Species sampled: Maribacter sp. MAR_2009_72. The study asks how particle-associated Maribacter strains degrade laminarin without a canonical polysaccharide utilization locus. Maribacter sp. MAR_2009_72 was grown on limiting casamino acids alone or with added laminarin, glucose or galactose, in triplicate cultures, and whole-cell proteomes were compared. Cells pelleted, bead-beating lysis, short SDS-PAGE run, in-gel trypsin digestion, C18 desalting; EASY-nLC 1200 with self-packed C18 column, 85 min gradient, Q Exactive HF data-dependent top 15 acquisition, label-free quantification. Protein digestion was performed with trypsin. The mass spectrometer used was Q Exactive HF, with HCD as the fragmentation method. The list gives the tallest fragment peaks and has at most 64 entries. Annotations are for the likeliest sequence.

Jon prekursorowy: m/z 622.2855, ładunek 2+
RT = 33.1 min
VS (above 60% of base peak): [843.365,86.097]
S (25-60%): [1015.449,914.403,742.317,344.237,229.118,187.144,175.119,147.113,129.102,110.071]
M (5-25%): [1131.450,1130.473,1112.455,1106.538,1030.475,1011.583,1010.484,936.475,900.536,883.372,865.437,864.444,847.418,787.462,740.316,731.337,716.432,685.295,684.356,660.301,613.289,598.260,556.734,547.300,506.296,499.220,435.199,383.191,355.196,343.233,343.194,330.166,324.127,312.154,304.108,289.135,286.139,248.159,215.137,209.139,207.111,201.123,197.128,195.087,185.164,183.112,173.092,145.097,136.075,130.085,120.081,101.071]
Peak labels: 86.097 = imm. L/I, 136.075 = imm. Y, 145.097 = TA-28 internal, 173.092 = TA internal, 175.119 = y1, 201.123 = a2, 229.118 = b2, 312.154 = b3-18, 330.166 = b3, 383.191 = b4-18, 435.199 = y3, 499.220 = y9-18^2, 556.734 = y10-18^2, 598.260 = y4, 685.295 = y5, 742.317 = y6, 843.365 = y7, 914.403 = y8, 1015.449 = y9, 1112.455 = y10-18, 1130.473 = y10
Rank 1: IDTATGSYMER
Match confidence: firm, 99%
Mods: none
Elemental formula: C51H82N14O20S
Theoretical neutral mass: 1242.5551 Da
Mass error: +1.1 ppm
Bonds covered: 9 of 10
Precursor neutral mass: 1242.556 Da